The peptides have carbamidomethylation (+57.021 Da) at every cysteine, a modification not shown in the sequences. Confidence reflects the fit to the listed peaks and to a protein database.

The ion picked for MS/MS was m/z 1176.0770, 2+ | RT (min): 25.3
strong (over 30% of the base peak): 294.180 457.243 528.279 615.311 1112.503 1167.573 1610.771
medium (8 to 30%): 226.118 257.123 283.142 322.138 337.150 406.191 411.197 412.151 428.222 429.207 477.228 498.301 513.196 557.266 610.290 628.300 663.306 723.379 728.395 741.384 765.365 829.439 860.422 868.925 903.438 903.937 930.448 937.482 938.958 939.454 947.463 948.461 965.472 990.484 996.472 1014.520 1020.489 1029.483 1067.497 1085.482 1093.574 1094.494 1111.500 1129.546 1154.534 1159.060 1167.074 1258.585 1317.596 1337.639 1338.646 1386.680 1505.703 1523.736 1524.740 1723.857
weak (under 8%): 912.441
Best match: ENKGQAISHKEDNATLSAYFK
Certainty: confident
Modified residues: none | Calculated mass: 2350.1553 Da | Mass error: -6.8 ppm | Explained intensity: 68% | Source protein: Uncharacterized protein (Fjoh_2533, A5FGV6) | Residues: 73-93 | Measured neutral mass: 2350.139 Da | Order not fixed by the main ion series: E1-K3, N13-A14, F20-K21
Matched peaks:
  257.123 GQA internal
  294.180 y2
  322.138 SAY internal
  411.197 b4-H2O
  428.222 NKGQ internal
  429.207 b4
  457.243 y3
  528.279 y4
  557.266 b5
  610.290 b6-H2O
  615.311 y5
  628.300 b6
  723.379 b7-H2O
  728.395 y6
  741.384 b7
  829.439 y7
  860.422 b16-NH3++
  868.925 b16++
  903.438 b17-H2O++
  903.937 b17-NH3++
  912.441 b17++
  937.482 a9
  938.958 b18-H2O++
  939.454 b18-NH3++
  947.463 b9-H2O
  965.472 b9
  990.484 y18++
  1014.520 y9
  1020.489 b19-H2O++
  1029.483 b19++
  1093.574 b10
  1129.546 y10
  1167.074 prec-H2O++
  1167.573 prec-NH3++
  1258.585 y11
  1337.639 b12
  1338.646 b12 M+1
  1386.680 y12
  1505.703 b14-NH3
  1523.736 y13
  1524.740 y13 M+1
  1610.771 y14
  1723.857 y15

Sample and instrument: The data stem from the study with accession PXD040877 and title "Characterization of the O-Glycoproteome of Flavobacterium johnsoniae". The sample originates from Flavobacterium johnsoniae UW101. The sample was digested using trypsin. Tandem mass spectra were obtained on Orbitrap Fusion Lumos.